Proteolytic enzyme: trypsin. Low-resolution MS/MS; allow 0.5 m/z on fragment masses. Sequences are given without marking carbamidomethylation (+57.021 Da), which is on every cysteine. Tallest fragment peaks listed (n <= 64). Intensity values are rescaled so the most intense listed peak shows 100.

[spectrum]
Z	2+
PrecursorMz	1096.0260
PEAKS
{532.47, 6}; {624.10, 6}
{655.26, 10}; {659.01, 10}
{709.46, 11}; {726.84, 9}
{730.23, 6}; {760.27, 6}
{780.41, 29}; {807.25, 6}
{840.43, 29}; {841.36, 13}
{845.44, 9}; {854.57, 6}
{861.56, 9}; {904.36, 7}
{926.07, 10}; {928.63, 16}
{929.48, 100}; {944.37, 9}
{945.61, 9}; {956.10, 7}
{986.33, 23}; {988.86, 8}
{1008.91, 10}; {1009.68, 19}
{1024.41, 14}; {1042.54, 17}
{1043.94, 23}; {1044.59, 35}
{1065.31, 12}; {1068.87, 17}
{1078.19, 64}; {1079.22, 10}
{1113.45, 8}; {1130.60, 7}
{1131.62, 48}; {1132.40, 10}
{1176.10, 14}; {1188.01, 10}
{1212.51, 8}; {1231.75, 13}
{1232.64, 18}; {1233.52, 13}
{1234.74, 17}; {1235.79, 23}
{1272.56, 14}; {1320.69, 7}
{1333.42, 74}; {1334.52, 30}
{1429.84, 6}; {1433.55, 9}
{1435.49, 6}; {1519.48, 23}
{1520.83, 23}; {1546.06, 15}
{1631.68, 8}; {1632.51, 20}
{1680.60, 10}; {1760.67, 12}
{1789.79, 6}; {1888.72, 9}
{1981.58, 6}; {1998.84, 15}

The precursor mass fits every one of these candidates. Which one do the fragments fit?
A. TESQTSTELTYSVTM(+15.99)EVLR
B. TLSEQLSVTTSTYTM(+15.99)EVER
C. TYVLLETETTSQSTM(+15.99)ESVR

Candidate B. The counts of b and y ions that match are 2 for A, 12 for B and 0 for C.

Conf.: near certain
Fragment annotation:
mz,ion
532.47,y4
780.41,y6
1044.59,y8
1131.62,y9
1232.64,y10
1333.42,y11
760.27,y13^2+
945.61,y16^2+
988.86,y17^2+
1113.45,y9-18
655.26,b6-17
840.43,b8-18
1042.54,b10-18
1130.60,b11-17
1231.75,b12-17
1998.84,b18-18
1233.52,y10 iso1
1334.52,y11 iso1